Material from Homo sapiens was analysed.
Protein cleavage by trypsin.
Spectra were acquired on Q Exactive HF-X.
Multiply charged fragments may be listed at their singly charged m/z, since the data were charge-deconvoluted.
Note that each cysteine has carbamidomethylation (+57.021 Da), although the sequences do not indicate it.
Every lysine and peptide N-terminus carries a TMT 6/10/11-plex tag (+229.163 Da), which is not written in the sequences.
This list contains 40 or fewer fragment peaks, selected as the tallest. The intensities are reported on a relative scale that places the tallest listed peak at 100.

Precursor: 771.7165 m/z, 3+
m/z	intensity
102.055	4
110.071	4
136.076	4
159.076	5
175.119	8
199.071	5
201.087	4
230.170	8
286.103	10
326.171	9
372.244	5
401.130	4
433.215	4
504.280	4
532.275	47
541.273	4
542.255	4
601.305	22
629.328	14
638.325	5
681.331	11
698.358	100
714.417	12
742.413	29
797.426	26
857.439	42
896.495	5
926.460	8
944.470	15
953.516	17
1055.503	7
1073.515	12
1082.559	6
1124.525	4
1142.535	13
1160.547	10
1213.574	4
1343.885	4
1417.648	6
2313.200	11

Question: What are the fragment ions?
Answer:
175.119  y1
433.215  y5
601.305  y7
698.358  y8
797.426  y9
896.495  y10
953.516  y11
1082.559  y12
372.244  b2
532.275  b3
629.328  b4
742.413  b5
857.439  b6
944.470  b7
1073.515  b8
1160.547  b9
1417.648  b12
681.331  y8-NH3
926.460  b7-H2O
1055.503  b8-H2O
1142.535  b9-H2O
1213.574  b10-H2O
504.280  a3
714.417  a5
159.076  internal SA
201.087  internal AE
326.171  internal PLD
102.055  imm E
230.170  intact tag

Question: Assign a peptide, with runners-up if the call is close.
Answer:
- AACPLDSESAEGVVPPASGGGR - 99%